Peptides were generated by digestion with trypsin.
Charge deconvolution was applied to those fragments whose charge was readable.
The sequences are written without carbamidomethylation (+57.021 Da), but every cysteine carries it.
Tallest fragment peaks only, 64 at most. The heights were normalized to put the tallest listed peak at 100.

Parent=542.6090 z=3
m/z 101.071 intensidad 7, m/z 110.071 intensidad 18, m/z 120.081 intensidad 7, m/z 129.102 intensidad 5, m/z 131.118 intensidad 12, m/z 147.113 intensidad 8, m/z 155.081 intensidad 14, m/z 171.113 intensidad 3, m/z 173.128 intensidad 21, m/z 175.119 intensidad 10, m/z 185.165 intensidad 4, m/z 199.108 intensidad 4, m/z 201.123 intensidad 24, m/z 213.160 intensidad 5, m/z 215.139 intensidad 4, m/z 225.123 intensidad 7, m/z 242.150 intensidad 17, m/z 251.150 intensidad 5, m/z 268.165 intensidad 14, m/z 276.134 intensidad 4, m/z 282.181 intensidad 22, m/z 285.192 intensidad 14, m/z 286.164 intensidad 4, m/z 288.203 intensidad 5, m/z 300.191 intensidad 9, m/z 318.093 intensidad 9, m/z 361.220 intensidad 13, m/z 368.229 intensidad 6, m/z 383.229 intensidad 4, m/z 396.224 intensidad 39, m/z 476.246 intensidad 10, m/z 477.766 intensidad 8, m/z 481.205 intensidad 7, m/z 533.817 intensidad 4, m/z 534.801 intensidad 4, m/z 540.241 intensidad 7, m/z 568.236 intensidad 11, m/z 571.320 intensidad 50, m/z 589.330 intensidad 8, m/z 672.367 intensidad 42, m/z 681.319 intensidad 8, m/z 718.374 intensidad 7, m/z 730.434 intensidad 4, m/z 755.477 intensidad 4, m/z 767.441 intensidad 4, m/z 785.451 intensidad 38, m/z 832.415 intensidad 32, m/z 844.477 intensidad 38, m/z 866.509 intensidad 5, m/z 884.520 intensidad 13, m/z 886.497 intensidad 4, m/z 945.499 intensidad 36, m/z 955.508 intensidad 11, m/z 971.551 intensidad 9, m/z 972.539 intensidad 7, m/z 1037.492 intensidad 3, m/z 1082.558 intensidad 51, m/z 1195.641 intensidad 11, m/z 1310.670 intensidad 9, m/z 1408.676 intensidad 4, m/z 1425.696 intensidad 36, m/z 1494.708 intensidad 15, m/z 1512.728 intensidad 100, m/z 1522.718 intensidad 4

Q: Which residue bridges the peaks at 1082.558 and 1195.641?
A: The separation is 113.083, consistent with leucine or isoleucine (L/I) at residue mass 113.084.

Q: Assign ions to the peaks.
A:
m/z 175.119: y1 +R
m/z 361.220: y3 +SV
m/z 476.246: y4 +D
m/z 589.330: y5 +I
m/z 718.374: y6 +E
m/z 832.415: y7 +N
m/z 945.499: y8 +L
m/z 1082.558: y9 +H
m/z 1195.641: y10 +L
m/z 1310.670: y11 +D
m/z 1425.696: y12 +D
m/z 1512.728: y13 +S
m/z 201.123: b2 +LS
m/z 681.319: b6
m/z 1037.492: b9 +LNE
m/z 571.320: y5-H2O
m/z 286.164: y5-H2O++
m/z 1408.676: y12-NH3
m/z 1494.708: y13-H2O
m/z 173.128: a2
m/z 251.150: int. LH
m/z 318.093: int. SDD
m/z 481.205: int. DDLH
m/z 110.071: imm. H

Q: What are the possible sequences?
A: LSDDLHLNEIDSVR [99%]

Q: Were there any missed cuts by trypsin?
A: No missed cleavages.

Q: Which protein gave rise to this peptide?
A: Uncharacterized protein LOC104214688 isoform X1 (LOC104214688, A0A1U7VK44, Nicotiana sylvestris), residues 83 to 96; it is shared, with other genes numbering 4.

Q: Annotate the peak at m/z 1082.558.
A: m/z 1082.558, ion y9, the last 9 residues (HLNEIDSVR), charge 1+.